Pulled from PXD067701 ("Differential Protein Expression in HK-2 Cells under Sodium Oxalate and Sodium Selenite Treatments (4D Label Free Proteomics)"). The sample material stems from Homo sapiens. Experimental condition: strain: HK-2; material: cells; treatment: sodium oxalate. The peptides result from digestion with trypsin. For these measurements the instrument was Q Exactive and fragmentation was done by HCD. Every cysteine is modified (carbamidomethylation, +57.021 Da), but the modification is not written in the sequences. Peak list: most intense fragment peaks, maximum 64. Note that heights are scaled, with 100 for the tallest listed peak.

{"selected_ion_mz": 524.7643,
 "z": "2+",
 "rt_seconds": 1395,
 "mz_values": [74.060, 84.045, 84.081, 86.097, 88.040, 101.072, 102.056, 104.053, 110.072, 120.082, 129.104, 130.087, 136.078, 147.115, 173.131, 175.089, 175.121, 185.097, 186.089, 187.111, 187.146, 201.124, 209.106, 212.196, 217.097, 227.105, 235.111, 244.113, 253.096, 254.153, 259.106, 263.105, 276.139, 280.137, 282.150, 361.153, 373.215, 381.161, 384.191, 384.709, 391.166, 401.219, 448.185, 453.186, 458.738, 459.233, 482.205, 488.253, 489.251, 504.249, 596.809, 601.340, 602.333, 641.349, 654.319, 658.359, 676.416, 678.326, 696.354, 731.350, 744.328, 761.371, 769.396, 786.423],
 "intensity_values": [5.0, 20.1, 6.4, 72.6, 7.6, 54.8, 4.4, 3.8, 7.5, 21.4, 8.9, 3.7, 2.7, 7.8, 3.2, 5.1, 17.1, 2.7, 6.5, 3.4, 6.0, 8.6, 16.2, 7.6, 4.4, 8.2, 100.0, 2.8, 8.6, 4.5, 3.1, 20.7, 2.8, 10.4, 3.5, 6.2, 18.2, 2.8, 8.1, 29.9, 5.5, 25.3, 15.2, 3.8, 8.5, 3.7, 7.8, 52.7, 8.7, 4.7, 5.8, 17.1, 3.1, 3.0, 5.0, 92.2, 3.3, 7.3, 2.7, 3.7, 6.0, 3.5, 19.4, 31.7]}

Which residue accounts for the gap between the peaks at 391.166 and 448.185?
Subtraction gives 57.019, which matches the residue mass of glycine (G) (57.021).

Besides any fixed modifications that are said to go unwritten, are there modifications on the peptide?
The answer is no.

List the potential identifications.
DFQGISPER
Confidence: firm, 99%

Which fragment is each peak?
84.05: imm E-H2O | 86.10: imm L/I | 88.04: a1 | 101.07: imm Q | 102.06: imm E | 120.08: imm F | 173.13: int(IS-CO) | 175.12: y1 | 186.09: int(QG) | 201.12: int(IS) | 227.11: int(PE) | 235.11: a2 | 263.11: b2 | 276.14: int(FQ) | 384.19: y3-NH3 | 384.71: y7-H2O²⁺ | 391.17: b3 | 401.22: y3 | 448.19: b4 | 458.74: y8-NH3²⁺ | 488.25: y4 | 601.34: y5 | 658.36: y6 | 769.40: y7-NH3 | 786.42: y7

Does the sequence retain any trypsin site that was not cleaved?
No missed cleavages.

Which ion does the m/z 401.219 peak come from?
The ion at m/z 401.219 is y3, corresponding to the last 3 residues (PER), charge 1+.